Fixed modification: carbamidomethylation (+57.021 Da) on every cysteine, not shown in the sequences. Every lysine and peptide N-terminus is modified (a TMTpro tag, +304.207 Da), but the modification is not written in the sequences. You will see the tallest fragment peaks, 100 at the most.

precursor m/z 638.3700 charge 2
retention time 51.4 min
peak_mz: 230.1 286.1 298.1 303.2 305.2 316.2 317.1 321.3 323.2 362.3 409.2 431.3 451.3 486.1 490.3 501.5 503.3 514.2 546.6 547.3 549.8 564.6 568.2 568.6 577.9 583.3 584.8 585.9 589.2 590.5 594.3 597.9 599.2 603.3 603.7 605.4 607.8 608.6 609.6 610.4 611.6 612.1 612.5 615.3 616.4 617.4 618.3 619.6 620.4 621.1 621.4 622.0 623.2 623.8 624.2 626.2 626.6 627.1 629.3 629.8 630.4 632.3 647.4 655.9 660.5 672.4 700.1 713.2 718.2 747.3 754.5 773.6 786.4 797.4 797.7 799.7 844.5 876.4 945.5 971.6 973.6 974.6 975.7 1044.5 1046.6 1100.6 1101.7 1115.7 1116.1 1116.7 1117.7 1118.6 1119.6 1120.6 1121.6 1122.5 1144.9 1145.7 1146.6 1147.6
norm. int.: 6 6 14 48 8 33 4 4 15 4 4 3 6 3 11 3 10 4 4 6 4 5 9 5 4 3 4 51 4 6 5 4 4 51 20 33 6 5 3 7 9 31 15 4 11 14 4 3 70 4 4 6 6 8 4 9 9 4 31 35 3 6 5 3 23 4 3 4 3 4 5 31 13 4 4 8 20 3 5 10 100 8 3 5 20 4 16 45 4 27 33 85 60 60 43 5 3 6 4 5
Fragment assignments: 973.6 (b_7), 303.2 (y_2), 629.8 (precursor-18(2+)), 773.6 (b_5), 660.5 (b_4), 844.5 (b_6), 1101.7 (b_8), 786.4 (y_7), 490.3 (b_2), 616.4 (y_5), 503.3 (y_4), 974.6 (b_7 iso1), 547.3 (b_3), 362.3 (b_1)
Call: GQGLLAEQR
Certainty: near certain
PTMs: only the fixed ones
Elemental formula: C48[13C]7H95N15[15N]2O17
Calculated mass: 1274.7267 Da
Mass error: -1.0 ppm
Share of listed intensity explained: 24%
Bonds covered: 8 of 8

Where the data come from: This sample is of Streptomyces formicae origin. Conditions of this sample: material: whole-cell biomass; medium: SFM agar; time: 5 days growth. Digestion was done with trypsin. Peptides were fragmented with CID and the spectra were recorded on Orbitrap Eclipse. The fragment scans are low resolution (about ±0.5 m/z).